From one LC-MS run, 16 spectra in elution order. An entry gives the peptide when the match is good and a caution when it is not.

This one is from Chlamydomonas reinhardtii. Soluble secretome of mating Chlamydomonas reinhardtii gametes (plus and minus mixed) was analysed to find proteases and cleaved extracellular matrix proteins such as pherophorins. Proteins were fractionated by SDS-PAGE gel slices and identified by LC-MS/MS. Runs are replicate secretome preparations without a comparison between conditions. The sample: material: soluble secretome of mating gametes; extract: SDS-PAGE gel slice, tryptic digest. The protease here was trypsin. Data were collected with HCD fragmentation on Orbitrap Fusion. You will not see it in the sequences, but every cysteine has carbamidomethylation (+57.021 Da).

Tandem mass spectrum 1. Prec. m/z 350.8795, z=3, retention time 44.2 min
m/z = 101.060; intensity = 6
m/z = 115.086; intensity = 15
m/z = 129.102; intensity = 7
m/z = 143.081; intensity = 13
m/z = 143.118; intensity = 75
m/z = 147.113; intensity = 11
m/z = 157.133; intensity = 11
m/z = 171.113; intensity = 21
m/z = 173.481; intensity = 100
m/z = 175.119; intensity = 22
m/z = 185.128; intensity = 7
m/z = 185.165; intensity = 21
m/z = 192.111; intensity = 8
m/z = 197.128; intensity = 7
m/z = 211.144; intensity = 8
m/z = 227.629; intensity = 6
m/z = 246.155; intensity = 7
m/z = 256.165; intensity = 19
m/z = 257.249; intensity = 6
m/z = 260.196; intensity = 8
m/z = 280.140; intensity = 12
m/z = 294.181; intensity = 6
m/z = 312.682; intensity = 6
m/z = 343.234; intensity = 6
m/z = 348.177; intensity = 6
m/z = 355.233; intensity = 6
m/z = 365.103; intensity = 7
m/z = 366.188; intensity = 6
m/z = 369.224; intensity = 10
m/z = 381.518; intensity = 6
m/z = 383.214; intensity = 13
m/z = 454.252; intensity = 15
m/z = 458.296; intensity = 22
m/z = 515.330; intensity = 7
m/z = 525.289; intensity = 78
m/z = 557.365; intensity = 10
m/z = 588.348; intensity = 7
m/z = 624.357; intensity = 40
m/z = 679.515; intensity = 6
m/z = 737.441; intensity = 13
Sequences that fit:
1. AVAALVAAHAR via the M+1 peak (99%)
Peaks accounted for:
m/z 115.086: AA-28 internal
m/z 143.081: AA internal
m/z 143.118: a2
m/z 157.133: AL-28 internal
m/z 171.113: b2
m/z 175.119: y1
m/z 185.128: AL internal
m/z 192.111: y3^2
m/z 227.629: y4^2
m/z 246.155: y2
m/z 256.165: AAL internal
m/z 280.140: AAH internal
m/z 312.682: y6^2
m/z 355.233: VAAL internal
m/z 366.188: y3-17
m/z 369.224: y7^2
m/z 383.214: y3
m/z 454.252: y4
m/z 525.289: y5
m/z 624.357: y6
m/z 737.441: y7

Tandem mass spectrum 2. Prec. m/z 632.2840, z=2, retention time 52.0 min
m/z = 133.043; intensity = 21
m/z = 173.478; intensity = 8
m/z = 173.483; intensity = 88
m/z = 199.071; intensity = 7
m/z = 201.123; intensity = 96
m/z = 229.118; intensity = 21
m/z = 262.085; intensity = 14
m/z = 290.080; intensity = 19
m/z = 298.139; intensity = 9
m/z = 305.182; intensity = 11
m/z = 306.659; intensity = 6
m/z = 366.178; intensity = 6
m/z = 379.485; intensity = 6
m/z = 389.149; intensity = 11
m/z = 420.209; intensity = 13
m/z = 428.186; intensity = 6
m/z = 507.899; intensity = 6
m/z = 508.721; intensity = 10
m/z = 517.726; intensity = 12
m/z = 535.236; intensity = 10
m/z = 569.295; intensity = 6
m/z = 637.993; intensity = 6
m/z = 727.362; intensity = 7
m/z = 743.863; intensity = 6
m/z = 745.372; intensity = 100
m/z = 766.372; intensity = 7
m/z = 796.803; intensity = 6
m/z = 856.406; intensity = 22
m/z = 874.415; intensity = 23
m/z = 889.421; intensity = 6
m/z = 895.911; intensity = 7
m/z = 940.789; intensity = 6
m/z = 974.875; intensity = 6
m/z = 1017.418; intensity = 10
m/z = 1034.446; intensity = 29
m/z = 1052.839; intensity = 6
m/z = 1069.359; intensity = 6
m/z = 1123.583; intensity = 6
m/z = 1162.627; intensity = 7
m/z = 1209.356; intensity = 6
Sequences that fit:
1. DICEPLDDGTK via the M+1 peak (99%)
Peaks accounted for:
m/z 133.043: immonium C(cam)
m/z 201.123: a2
m/z 229.118: b2
m/z 262.085: CE-28 internal
m/z 290.080: CE internal
m/z 305.182: y3
m/z 389.149: b3
m/z 420.209: y4
m/z 508.721: y9-18^2
m/z 517.726: y9^2
m/z 535.236: y5
m/z 727.362: y7-18
m/z 745.372: y7
m/z 856.406: y8-18
m/z 874.415: y8
m/z 1017.418: y9-17
m/z 1034.446: y9

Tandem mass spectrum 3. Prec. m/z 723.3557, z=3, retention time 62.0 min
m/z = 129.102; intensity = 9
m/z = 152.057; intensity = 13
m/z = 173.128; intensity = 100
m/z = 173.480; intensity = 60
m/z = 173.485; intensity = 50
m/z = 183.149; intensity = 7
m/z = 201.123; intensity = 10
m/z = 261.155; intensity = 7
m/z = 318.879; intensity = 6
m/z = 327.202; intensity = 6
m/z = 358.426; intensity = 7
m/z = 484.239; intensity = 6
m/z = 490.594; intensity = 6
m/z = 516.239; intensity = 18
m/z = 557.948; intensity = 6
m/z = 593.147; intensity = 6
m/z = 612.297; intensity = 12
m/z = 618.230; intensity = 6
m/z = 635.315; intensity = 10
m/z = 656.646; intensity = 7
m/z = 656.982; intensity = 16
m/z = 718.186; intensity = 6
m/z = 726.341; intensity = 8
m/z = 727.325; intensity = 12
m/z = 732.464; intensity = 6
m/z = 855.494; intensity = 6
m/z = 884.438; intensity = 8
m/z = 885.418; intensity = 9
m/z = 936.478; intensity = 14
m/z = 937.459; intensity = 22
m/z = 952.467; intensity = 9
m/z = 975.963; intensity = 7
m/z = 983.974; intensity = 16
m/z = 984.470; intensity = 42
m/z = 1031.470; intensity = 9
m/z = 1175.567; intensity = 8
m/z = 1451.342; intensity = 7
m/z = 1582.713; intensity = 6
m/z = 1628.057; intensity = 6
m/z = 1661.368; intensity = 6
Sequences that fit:
1. TVPTKLEEGEM[Oxidation]PLN[Deamidated]TYSNK (70%)
Peaks accounted for:
m/z 129.102: y1-18
m/z 173.128: a2
m/z 201.123: b2
m/z 261.155: y2
m/z 327.202: PTK internal
m/z 612.297: y5
m/z 656.646: y17^3
m/z 656.982: y17^3 M+1
m/z 727.325: y6
m/z 885.418: y15^2
m/z 937.459: y8
m/z 952.467: y17-64^2
m/z 975.963: y17-17^2
m/z 984.470: y17^2

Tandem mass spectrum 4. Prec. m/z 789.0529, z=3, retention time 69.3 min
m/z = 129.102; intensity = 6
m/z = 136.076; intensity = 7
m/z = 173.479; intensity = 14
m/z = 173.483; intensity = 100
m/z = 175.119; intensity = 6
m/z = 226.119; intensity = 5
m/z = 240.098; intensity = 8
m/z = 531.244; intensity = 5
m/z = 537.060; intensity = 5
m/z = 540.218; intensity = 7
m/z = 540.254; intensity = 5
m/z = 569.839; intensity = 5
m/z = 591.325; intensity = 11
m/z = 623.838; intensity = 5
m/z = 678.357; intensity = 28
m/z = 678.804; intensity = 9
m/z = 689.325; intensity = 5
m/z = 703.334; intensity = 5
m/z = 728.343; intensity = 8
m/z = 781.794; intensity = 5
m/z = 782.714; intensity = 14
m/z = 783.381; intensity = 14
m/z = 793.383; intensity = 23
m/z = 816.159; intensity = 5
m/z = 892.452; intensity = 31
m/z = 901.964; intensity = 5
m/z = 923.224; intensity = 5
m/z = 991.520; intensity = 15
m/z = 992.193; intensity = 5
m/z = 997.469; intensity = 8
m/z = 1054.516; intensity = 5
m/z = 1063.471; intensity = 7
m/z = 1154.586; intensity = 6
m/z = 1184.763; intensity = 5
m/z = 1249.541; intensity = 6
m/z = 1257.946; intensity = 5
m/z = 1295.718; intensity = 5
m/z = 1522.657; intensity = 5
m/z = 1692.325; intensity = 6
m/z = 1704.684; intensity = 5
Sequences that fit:
1. QQWDKPQAGGNYVVDSPGVYR via the M+1 peak (90%)
Peaks accounted for:
m/z 136.076: immonium Y
m/z 175.119: y1
m/z 226.119: PQ internal
m/z 240.098: b2-17
m/z 540.218: b4-18
m/z 540.254: b10-17^2
m/z 591.325: y5
m/z 678.357: y6
m/z 678.804: b12-17^2
m/z 728.343: b13-17^2
m/z 782.714: p-18^3
m/z 783.381: b6
m/z 793.383: y7
m/z 892.452: y8
m/z 991.520: y9
m/z 1054.516: y19^2
m/z 1154.586: y10

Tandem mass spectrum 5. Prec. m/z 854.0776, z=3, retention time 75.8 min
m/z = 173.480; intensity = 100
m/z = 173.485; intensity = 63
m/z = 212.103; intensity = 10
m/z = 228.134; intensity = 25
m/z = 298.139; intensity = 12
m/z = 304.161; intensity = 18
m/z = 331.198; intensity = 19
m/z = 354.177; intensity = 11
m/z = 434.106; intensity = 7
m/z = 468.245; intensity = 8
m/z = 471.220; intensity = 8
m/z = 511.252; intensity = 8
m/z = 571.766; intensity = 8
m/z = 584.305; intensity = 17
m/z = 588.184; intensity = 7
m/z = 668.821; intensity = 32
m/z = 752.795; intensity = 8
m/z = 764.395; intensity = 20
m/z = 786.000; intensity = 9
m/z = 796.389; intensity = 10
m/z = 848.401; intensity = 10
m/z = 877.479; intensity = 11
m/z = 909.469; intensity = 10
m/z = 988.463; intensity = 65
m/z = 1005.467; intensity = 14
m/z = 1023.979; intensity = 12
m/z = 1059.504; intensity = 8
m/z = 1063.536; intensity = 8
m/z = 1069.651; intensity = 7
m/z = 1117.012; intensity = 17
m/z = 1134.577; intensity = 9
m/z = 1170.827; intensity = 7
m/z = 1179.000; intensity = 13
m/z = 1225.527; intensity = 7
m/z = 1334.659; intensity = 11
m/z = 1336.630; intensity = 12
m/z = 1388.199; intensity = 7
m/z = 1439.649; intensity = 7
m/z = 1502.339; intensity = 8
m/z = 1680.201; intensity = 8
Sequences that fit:
1. LNVDAAPAEAAAEPPHPSGMTLDER via the M+1 peak (90%)
Peaks accounted for:
m/z 228.134: b2
m/z 298.139: PAE internal
m/z 304.161: y2
m/z 511.252: PAEAAA internal
m/z 571.766: y10^2
m/z 584.305: b6
m/z 668.821: y12^2
m/z 988.463: y19^2
m/z 1005.467: y9
m/z 1023.979: y20^2
m/z 1059.504: y21^2
m/z 1117.012: y22^2
m/z 1336.630: y12

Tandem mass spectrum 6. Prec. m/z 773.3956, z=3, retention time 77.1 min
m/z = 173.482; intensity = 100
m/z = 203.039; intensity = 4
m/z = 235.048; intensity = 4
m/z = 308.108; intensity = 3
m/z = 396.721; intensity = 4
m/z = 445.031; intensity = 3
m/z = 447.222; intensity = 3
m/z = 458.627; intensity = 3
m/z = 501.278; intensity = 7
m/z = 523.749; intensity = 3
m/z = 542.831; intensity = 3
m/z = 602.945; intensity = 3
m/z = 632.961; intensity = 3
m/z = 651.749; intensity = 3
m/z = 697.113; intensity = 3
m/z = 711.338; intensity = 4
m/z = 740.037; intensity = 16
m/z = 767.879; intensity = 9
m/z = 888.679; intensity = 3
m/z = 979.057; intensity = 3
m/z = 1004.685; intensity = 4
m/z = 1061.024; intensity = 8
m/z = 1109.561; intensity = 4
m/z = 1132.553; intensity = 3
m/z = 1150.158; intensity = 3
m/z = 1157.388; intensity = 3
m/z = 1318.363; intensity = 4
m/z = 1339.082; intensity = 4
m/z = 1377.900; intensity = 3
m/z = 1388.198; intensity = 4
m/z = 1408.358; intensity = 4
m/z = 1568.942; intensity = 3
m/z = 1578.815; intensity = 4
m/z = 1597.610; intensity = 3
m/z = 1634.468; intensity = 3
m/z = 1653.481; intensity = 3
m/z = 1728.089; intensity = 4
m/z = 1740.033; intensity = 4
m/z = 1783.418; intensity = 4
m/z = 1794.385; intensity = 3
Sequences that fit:
1. VPGSTELVIGNVEDDKYPTQR via the M+1 peak (90%)
Peaks accounted for:
m/z 396.721: y6^2
m/z 501.278: y4
m/z 711.338: y12^2
m/z 740.037: y20^3
m/z 767.879: y13^2
m/z 1061.024: y19^2
m/z 1109.561: y20^2

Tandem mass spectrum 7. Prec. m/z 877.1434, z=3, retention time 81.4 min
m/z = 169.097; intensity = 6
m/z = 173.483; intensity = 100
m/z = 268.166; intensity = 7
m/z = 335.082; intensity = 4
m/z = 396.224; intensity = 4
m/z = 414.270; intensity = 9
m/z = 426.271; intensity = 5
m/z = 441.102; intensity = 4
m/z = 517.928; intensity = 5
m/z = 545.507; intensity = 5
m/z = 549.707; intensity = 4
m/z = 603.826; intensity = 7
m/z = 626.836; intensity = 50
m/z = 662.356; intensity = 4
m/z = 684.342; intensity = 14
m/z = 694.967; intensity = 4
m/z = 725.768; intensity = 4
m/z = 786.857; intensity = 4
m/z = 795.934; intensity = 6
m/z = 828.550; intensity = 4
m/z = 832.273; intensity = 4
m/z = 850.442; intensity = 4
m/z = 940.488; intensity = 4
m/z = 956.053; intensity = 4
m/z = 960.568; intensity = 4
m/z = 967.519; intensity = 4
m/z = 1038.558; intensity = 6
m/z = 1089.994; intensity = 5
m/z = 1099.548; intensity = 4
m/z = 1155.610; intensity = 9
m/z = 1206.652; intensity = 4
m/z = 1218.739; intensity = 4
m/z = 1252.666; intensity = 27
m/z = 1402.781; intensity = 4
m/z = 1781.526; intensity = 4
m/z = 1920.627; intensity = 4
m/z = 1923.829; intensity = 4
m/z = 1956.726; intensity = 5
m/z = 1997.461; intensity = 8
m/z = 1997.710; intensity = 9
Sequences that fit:
1. VAAALTGSPGAAAPAVAPPTQQGAALVDR via the M+1 peak (90%)
Peaks accounted for:
m/z 268.166: PAV internal
m/z 426.271: b5
m/z 626.836: y12^2
m/z 662.356: y13^2
m/z 795.934: y16^2
m/z 940.488: y9-17
m/z 967.519: b12
m/z 1038.558: b13
m/z 1155.610: y11
m/z 1206.652: b15
m/z 1252.666: y12

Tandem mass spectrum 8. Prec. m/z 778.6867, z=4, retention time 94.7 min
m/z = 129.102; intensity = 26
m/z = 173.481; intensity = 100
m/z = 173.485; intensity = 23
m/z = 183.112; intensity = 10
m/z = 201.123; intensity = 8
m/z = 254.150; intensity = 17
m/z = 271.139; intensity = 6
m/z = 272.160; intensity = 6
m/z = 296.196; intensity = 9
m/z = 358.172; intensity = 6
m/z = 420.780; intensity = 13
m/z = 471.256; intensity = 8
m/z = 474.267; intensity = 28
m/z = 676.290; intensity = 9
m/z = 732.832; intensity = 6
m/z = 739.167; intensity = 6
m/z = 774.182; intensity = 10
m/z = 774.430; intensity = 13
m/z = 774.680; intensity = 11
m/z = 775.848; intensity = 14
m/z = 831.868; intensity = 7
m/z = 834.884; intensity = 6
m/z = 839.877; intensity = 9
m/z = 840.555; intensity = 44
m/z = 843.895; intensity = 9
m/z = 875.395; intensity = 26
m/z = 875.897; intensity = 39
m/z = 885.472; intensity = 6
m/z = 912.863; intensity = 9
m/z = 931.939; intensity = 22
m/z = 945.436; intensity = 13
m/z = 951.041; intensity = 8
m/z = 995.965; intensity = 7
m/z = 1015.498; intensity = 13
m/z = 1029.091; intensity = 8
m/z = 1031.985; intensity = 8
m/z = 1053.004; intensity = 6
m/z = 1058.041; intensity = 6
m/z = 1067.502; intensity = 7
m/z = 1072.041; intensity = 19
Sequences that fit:
1. ASTDPNKLNLGVGAYRDEQLKPVVLSVVK via the M+1 peak (60%)
Peaks accounted for:
m/z 129.102: y1-18
m/z 296.196: PVV internal
m/z 420.780: y8^2
m/z 774.182: p-17^4
m/z 774.430: p-17^4 M+1
m/z 774.680: p-17^4 M+2
m/z 840.555: y8
m/z 912.863: y25^3
m/z 951.041: y17^2
m/z 1015.498: b19^2
m/z 1029.091: y19^2
m/z 1072.041: b20^2

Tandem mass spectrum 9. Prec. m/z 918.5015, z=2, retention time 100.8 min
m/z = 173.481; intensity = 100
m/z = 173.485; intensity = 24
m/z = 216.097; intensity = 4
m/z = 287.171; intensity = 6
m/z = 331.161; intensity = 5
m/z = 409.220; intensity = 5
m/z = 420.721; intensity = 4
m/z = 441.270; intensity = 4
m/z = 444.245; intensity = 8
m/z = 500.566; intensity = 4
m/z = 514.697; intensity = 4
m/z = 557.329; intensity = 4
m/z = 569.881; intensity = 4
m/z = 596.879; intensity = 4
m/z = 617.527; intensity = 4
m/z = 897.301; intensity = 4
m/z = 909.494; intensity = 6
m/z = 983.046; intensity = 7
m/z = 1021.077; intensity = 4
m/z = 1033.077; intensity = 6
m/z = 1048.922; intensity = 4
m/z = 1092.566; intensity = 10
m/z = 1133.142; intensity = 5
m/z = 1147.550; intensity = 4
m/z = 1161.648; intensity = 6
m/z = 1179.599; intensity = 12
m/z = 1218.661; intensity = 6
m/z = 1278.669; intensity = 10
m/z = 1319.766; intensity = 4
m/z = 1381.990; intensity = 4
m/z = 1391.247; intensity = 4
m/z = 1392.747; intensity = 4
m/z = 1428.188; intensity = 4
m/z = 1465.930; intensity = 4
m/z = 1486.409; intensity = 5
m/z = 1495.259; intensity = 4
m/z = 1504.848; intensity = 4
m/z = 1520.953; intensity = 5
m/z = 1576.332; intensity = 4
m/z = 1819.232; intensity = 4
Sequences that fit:
1. KSDIIVSPSILSADFSR via the M+1 peak (90%)
Peaks accounted for:
m/z 331.161: b3
m/z 409.220: y3
m/z 441.270: DIIV internal
m/z 444.245: b4
m/z 557.329: b5
m/z 909.494: p-17^2
m/z 1092.566: y10
m/z 1179.599: y11
m/z 1278.669: y12
m/z 1504.848: y14

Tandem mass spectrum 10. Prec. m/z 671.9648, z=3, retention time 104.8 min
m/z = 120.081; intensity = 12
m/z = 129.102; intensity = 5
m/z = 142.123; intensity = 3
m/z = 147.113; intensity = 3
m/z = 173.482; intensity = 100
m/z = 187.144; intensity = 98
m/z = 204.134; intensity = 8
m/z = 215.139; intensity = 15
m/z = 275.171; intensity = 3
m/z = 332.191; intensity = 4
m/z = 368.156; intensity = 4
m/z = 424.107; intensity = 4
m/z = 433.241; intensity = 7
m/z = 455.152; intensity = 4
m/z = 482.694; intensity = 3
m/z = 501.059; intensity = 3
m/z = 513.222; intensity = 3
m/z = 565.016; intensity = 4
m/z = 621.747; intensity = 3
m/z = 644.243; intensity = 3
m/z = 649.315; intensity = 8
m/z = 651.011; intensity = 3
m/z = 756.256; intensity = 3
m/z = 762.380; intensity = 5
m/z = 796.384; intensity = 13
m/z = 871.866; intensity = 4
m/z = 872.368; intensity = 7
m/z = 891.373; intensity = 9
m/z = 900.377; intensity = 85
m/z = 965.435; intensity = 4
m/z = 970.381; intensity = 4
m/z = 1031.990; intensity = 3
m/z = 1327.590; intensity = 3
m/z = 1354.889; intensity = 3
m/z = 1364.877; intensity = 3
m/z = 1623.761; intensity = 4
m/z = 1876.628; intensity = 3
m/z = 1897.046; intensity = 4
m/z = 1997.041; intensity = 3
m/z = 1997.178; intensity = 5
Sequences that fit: no peptide assigned

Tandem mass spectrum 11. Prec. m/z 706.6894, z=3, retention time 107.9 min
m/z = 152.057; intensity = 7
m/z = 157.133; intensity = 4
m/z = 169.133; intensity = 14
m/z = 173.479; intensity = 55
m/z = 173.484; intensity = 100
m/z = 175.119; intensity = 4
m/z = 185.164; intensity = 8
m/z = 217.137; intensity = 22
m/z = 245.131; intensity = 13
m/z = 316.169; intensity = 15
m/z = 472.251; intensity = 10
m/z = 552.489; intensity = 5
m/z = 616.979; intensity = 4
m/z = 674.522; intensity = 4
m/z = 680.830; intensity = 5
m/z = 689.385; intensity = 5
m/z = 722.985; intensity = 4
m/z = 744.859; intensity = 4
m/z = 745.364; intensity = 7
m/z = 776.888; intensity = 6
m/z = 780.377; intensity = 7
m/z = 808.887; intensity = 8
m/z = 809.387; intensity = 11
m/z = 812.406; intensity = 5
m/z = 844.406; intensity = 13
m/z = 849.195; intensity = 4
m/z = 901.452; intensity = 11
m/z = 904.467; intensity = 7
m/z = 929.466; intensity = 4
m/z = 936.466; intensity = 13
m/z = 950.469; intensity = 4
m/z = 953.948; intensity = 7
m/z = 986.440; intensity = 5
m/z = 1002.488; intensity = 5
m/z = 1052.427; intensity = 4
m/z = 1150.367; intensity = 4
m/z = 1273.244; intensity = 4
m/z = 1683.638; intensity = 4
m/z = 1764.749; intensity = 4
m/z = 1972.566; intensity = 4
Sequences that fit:
1. LMALAGAQALFM[Oxidation]HCLPAER via the M+2 peak (99%)
Peaks accounted for:
m/z 175.119: y1
m/z 217.137: a2
m/z 245.131: b2
m/z 316.169: b3
m/z 472.251: y4
m/z 680.830: y11^2
m/z 744.859: y12^2
m/z 745.364: y6
m/z 776.888: y14-64^2
m/z 780.377: y13^2
m/z 808.887: y14^2
m/z 809.387: y14^2 M+1
m/z 812.406: y15-64^2
m/z 844.406: y15^2
m/z 904.467: y17-64^2
m/z 936.466: y17^2

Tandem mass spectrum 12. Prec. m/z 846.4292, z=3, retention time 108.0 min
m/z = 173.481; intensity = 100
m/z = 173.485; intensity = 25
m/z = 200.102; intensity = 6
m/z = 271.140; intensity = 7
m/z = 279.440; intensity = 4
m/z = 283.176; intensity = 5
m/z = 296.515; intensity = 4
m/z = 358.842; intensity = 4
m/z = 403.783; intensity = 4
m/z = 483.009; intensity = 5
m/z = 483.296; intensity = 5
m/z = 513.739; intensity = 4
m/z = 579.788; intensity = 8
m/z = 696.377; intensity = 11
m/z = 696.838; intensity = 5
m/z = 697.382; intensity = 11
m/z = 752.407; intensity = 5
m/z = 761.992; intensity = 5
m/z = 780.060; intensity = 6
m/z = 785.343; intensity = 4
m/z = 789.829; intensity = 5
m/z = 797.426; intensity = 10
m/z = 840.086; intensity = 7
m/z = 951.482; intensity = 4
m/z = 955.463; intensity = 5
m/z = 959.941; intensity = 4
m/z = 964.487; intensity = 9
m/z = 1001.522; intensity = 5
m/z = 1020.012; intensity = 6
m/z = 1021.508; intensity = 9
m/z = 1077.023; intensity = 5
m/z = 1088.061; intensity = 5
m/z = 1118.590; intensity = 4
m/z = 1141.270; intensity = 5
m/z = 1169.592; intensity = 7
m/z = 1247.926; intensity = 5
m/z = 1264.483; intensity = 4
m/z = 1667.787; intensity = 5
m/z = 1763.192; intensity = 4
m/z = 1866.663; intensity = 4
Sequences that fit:
1. AQALDKLEGFASFHGPDFYGLPR via the M+1 peak (90%)
Peaks accounted for:
m/z 200.102: b2
m/z 271.140: b3
m/z 579.788: y10^2
m/z 696.838: y12^2
m/z 752.407: y6
m/z 840.086: p-18^3
m/z 955.463: y17^2
m/z 964.487: y8
m/z 1021.508: y9
m/z 1077.023: y19^2
m/z 1667.787: y15

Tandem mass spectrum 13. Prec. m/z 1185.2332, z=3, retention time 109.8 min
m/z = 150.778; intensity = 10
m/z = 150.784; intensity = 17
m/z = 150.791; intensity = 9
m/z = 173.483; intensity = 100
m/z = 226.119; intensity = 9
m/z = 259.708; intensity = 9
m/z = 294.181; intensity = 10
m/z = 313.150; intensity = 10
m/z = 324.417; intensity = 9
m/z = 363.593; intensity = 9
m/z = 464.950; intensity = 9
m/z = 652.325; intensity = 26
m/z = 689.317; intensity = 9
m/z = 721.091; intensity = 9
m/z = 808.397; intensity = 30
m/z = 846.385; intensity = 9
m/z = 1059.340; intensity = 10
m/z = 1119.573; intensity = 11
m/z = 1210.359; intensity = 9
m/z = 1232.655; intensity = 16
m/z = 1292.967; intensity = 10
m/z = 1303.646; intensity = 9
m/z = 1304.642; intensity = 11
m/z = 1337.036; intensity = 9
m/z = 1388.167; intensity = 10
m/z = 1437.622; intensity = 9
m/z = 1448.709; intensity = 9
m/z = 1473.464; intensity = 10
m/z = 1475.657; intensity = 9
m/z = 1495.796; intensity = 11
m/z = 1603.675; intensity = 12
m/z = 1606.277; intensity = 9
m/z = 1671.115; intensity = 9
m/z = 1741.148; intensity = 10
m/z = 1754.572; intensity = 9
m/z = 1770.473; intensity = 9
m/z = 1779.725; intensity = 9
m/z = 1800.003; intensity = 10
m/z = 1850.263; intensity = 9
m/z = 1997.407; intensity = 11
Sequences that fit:
1. VYETLRDELLNDDCLSPAGSPQAQAAQEWFK via the M+2 peak (60%)
Peaks accounted for:
m/z 294.181: y2
m/z 652.325: y11^2
m/z 808.397: y6
m/z 1119.573: b9
m/z 1232.655: b10
m/z 1303.646: y11
m/z 1304.642: y11 M+1

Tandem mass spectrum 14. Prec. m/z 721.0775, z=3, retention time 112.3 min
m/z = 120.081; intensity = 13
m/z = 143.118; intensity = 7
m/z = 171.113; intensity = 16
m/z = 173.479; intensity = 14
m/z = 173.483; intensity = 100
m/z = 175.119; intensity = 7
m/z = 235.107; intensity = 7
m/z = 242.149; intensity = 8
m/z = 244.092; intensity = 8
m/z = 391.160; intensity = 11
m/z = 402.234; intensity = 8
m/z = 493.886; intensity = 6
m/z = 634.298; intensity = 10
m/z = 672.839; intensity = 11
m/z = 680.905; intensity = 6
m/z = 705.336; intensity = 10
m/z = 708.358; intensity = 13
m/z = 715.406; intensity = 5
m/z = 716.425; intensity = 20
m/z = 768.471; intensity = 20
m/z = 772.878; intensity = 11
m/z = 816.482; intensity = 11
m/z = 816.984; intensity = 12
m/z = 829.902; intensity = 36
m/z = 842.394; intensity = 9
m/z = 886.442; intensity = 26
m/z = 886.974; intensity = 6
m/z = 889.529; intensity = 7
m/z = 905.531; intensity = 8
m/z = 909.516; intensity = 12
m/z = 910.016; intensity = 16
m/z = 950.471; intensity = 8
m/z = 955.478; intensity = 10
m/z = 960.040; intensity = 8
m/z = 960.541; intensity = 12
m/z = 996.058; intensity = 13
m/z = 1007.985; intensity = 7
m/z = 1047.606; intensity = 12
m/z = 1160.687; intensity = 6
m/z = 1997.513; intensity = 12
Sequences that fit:
1. VAATGESLASLLAAHPAALLGAR via the M+1 peak (99%)
Peaks accounted for:
m/z 143.118: a2
m/z 171.113: b2
m/z 175.119: y1
m/z 242.149: b3
m/z 680.905: y14^2
m/z 716.425: y15^2
m/z 768.471: y8
m/z 816.482: y17^2
m/z 816.984: y17^2 M+1
m/z 905.531: y9
m/z 909.516: y19^2
m/z 910.016: y19^2 M+1
m/z 960.040: y20^2
m/z 960.541: y20^2 M+1
m/z 1047.606: y11
m/z 1160.687: y12

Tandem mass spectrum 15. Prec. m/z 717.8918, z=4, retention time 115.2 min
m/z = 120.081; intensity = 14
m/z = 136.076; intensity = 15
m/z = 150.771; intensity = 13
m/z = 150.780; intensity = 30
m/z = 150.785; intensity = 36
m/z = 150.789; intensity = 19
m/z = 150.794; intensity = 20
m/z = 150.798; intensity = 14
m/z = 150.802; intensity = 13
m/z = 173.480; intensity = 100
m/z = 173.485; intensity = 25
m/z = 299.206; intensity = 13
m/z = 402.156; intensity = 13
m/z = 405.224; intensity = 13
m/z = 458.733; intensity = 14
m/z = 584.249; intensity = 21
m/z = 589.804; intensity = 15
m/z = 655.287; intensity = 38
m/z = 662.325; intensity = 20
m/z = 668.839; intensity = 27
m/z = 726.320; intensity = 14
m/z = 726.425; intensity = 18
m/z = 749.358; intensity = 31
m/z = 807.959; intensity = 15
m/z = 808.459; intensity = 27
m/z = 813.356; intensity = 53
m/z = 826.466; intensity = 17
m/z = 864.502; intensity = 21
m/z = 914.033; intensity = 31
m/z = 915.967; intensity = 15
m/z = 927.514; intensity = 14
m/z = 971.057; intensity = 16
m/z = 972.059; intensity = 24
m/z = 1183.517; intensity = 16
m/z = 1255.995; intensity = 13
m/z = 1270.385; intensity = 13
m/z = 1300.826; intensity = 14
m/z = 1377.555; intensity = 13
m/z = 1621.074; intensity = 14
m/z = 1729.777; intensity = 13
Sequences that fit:
1. EKLDNLITTKPVVYLVNLSAADFM[Oxidation]R via the M+2 peak (90%)
Peaks accounted for:
m/z 120.081: immonium F
m/z 136.076: immonium Y
m/z 405.224: b7-17^2
m/z 584.249: y4
m/z 655.287: y5
m/z 662.325: y6-64
m/z 726.320: y6
m/z 726.425: b13^2
m/z 749.358: y7-64
m/z 807.959: b14^2
m/z 808.459: b7-18
m/z 813.356: y7
m/z 826.466: b7
m/z 864.502: b15^2
m/z 914.033: b16^2
m/z 927.514: b8
m/z 971.057: b17^2

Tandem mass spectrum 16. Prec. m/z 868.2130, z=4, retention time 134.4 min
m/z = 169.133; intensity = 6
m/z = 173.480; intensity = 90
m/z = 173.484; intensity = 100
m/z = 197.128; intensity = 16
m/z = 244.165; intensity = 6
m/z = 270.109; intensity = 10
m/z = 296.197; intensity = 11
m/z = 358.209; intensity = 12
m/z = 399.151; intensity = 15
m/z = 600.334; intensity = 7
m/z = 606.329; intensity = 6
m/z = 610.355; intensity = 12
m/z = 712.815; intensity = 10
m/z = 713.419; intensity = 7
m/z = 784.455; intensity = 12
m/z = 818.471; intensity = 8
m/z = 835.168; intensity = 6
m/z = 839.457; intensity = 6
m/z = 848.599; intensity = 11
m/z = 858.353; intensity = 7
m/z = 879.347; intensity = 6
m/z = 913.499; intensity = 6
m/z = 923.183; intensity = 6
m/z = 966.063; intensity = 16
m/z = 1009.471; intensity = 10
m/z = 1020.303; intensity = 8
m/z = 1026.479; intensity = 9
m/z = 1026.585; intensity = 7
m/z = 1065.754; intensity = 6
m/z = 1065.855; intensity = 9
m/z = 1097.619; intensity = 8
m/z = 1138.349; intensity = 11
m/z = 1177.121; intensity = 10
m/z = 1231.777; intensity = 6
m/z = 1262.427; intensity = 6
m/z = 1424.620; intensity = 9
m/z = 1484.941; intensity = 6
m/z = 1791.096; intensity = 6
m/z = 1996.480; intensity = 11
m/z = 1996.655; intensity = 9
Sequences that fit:
1. ETLDKYEFPGDEIPVVPGSALLALEALIENPK via the M+2 peak (90%)
Peaks accounted for:
m/z 244.165: y2
m/z 270.109: PGD internal
m/z 296.197: PVV internal
m/z 358.209: y3
m/z 399.151: PGDE internal
m/z 600.334: y5
m/z 712.815: b12^2
m/z 713.419: y6
m/z 784.455: y7
m/z 818.471: y16^2
m/z 913.499: y8
m/z 966.063: y19^2
m/z 1026.479: b8
m/z 1026.585: y9
m/z 1097.619: y10
m/z 1424.620: b12